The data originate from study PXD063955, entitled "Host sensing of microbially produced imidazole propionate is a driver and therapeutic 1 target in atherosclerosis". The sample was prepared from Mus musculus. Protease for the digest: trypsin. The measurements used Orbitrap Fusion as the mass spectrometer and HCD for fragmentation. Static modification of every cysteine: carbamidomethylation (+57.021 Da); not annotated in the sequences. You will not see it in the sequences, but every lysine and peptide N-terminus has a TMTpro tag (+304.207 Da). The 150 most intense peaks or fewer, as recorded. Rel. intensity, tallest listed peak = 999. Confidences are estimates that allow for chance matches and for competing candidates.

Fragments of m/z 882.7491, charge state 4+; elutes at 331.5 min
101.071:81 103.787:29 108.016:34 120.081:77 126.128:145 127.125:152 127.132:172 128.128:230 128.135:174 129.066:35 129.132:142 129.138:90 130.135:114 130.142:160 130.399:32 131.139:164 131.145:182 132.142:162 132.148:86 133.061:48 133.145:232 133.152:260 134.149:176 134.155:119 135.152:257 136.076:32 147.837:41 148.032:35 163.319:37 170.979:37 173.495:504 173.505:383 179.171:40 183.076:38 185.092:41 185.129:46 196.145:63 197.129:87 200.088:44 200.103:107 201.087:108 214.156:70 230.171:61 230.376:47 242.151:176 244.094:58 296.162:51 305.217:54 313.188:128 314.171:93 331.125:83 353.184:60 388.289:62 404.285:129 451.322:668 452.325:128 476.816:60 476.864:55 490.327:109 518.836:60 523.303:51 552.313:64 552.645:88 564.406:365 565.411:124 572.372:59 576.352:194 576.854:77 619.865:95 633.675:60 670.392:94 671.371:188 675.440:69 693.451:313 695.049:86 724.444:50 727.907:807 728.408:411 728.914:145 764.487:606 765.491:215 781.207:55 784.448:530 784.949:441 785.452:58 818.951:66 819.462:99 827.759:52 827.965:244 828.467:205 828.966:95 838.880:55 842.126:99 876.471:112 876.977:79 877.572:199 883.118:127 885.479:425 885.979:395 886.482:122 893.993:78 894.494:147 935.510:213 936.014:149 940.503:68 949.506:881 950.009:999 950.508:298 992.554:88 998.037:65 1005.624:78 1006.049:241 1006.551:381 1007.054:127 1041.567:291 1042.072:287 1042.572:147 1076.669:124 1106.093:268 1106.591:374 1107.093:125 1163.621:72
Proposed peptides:
* KLEGDSTDLSDQIAELQAQIAELK	very high, 99%
Mods: only the fixed ones | Elemental formula: C135[13C]21H262N32[15N]6O52 | Calculated monoisotopic mass: 3526.9552 Da | Explained intensity: 80% | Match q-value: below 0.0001 | Protein: Myosin-9 (Myh9, Q8VDD5) | Location: 1052-1075 | Species: Mus musculus | Order not shown by the fragments: K1-E3, L16-Q17
Annotated peaks:
ion	m/z
imm. Q	101.07
tag reporter	126.13
tag reporter	127.13
tag reporter	127.13
tag reporter	128.13
tag reporter	128.14
tag reporter	129.13
tag reporter	129.14
tag reporter	130.14
tag reporter	130.14
tag reporter	131.14
tag reporter	131.15
tag reporter	132.14
tag reporter	132.15
tag reporter	133.15
tag reporter	133.15
tag reporter	134.15
tag reporter	134.16
tag reporter	135.15
internal AE-H2O	183.08
internal IA	185.13
internal QA	200.10
internal AE	201.09
internal QI-CO	214.16
internal QI	242.15
internal DQ	244.09
internal IAE-H2O	296.16
tag ion	305.22
internal QIA	313.19
internal IAE	314.17
internal SDQ	331.13
y1	451.32
y1 isotope	452.33
b3++	490.33
b4++	518.84
y2	564.41
y2 isotope	565.41
b5++	576.35
b5++ isotope	576.85
b6++	619.87
b7++	670.39
y3-H2O	675.44
y3	693.45
b8++	727.91
b8++ isotope	728.41
b8++ 2nd isotope	728.91
y4	764.49
y4 isotope	765.49
b9++	784.45
b9++ isotope	784.95
b9++ 2nd isotope	785.45
b10++	827.97
b10++ isotope	828.47
b10++ 2nd isotope	828.97
b11-H2O++	876.47
b11-H2O++ isotope	876.98
y5	877.57
b11++	885.48
b11++ isotope	885.98
b11++ 2nd isotope	886.48
b12-H2O++	940.50
b12++	949.51
b12++ isotope	950.01
b12++ 2nd isotope	950.51
y6	1005.62
b13++	1006.05
b13++ isotope	1006.55
b13++ 2nd isotope	1007.05
b14++	1041.57
b14++ isotope	1042.07
b14++ 2nd isotope	1042.57
y7	1076.67
b15++	1106.09
b15++ isotope	1106.59
b15++ 2nd isotope	1107.09